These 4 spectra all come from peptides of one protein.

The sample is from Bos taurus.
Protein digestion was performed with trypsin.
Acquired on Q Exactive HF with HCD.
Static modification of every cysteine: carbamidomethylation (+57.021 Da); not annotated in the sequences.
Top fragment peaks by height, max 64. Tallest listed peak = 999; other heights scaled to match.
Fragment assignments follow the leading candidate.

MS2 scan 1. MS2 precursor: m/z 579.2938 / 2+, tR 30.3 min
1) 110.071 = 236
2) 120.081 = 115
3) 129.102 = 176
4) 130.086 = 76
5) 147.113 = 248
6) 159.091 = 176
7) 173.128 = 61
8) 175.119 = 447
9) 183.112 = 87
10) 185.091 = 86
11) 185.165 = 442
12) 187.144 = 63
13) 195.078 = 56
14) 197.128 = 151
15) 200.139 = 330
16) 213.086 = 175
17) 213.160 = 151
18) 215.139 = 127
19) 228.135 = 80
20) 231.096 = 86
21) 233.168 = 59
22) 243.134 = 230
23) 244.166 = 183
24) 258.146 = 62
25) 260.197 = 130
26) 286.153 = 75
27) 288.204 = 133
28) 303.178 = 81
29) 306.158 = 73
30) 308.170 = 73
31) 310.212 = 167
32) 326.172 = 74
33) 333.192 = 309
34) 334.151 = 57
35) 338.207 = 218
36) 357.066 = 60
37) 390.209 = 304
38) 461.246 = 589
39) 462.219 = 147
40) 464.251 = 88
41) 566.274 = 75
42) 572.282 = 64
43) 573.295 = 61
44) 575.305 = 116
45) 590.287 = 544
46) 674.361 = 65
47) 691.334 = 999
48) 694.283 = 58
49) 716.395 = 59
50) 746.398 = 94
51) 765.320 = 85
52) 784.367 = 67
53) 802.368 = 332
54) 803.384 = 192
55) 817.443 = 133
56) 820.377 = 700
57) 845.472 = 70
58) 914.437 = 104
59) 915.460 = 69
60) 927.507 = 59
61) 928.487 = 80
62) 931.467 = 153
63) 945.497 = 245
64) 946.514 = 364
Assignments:
175.12: y1 +R
303.18: y2 +Q
390.21: y3 +S
461.25: y4 +A
590.29: y5 +E
691.33: y6 +T
820.38: y7 +E
338.21: b3 +(-17.03)-QLI
286.15: y2-NH3
572.28: y5-H2O
802.37: y7-H2O
915.46: y8-H2O
197.13: a2
310.21: a3
213.09: int(ET-H2O)
215.14: int(IE-CO)
231.10: int(ET)
243.13: int(IE)
Sequences that fit:
* (-17.03)-QLIETEASQR (0.99)

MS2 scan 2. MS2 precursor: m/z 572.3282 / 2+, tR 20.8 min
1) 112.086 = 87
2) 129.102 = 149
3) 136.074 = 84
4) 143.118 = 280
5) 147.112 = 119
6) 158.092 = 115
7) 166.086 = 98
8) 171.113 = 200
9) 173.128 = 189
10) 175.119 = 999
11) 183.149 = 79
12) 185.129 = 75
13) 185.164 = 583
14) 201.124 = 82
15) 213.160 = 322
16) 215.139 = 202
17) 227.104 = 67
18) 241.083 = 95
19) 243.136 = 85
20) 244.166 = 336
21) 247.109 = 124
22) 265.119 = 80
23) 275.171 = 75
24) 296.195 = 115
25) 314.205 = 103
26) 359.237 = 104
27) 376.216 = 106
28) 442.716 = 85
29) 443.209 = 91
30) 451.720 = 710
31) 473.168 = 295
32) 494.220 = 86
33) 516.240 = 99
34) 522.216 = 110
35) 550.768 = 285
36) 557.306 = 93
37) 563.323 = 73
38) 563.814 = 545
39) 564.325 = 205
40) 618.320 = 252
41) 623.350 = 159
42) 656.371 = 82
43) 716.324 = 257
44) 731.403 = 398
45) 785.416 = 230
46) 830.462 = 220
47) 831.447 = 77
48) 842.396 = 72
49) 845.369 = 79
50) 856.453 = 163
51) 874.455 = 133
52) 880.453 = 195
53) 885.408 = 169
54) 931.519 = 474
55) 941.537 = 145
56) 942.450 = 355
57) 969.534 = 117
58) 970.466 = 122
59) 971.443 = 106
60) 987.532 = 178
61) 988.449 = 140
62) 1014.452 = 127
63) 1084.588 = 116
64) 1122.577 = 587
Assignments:
175.12: y1 +R
359.24: y3 +AL
874.46: y8
987.53: y9 +L
557.31: b5
656.37: b6 +V
785.42: b7 +E
856.45: b8 +A
969.53: b9 +L
158.09: y1-NH3
941.54: a9
563.32: precursor-H2O^2
563.81: precursor-NH3^2
112.09: imm R-NH3
Sequences that fit:
* RLASEVEALR (0.99)
Probably co-isolated: VLTVINQTQK/2 at m/z 572.34, with y1 147.11, b2 213.16, y2 275.17, b3 314.21, y3 376.22, y5 618.32, y6 731.40, y8 931.52

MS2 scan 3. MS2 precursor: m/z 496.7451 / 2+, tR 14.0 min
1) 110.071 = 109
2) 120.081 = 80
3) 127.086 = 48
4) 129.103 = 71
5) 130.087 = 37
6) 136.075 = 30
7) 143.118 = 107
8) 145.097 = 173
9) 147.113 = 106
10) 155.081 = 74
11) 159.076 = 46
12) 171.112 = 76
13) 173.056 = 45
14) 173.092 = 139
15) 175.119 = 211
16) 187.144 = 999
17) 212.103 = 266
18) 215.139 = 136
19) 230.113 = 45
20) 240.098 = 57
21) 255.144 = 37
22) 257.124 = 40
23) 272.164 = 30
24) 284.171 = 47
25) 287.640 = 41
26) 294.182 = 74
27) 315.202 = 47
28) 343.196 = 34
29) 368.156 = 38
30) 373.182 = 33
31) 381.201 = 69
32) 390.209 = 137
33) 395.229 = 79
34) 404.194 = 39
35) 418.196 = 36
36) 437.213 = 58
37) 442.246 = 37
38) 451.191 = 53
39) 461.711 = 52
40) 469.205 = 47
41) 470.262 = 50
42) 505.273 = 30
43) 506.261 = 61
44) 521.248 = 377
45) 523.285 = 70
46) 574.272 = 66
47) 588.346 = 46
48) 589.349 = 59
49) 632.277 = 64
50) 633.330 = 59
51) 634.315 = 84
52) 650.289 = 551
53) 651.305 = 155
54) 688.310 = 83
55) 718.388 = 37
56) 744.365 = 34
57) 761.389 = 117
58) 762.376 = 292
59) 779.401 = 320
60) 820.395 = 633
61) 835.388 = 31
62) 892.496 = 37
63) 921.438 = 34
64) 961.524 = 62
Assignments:
175.12: y1 +R
390.21: y3 +SQ
521.25: y4 +M
650.29: y5 +E
820.40: y7 +GL
921.44: y8 +T
173.09: b2 +AT
230.11: b3 +G
343.20: b4 +L
373.18: y3-NH3
632.28: y5-H2O
155.08: b2-H2O
212.10: b3-H2O
145.10: a2
315.20: a4
Sequences that fit:
* ATGLEMSQR (0.99)

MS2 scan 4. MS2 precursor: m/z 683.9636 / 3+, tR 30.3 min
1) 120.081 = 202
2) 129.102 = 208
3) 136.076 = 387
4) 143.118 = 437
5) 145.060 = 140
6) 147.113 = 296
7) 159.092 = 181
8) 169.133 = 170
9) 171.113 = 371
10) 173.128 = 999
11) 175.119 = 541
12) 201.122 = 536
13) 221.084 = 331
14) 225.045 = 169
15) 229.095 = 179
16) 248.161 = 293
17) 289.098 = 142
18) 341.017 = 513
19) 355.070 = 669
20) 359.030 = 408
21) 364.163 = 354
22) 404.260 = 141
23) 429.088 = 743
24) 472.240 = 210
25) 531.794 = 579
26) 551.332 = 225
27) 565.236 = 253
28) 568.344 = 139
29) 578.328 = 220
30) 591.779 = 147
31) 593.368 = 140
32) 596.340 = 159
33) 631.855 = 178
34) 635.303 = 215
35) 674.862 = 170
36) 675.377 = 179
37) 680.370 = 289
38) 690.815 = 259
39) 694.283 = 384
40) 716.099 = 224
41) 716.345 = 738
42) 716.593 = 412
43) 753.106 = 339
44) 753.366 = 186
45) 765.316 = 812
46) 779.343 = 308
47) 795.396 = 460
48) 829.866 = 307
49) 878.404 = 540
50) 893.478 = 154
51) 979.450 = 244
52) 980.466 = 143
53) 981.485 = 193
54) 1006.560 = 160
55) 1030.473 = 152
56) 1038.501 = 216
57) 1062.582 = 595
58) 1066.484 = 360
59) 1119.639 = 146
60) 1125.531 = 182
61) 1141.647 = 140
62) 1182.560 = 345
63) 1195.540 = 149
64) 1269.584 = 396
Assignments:
175.12: y1 +R
404.26: y3 +TK
551.33: y4 +F
680.37: y5 +E
795.40: y6 +D
981.49: y7 +W
1038.50: y8 +G
1125.53: y9 +S
1182.56: y10 +G
591.78: y10^2
1269.58: y11 +S
635.30: y11^2
779.34: y13^2 +CQ
829.87: y14^2 +T
229.10: b4
690.82: y12-NH3^2
120.08: imm F
136.08: imm Y
159.09: imm W
Sequences that fit:
* GGGGYTCQSGSGWDEFTKR (0.99)

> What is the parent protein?
Desmoplakin (DSP, E1BKT9).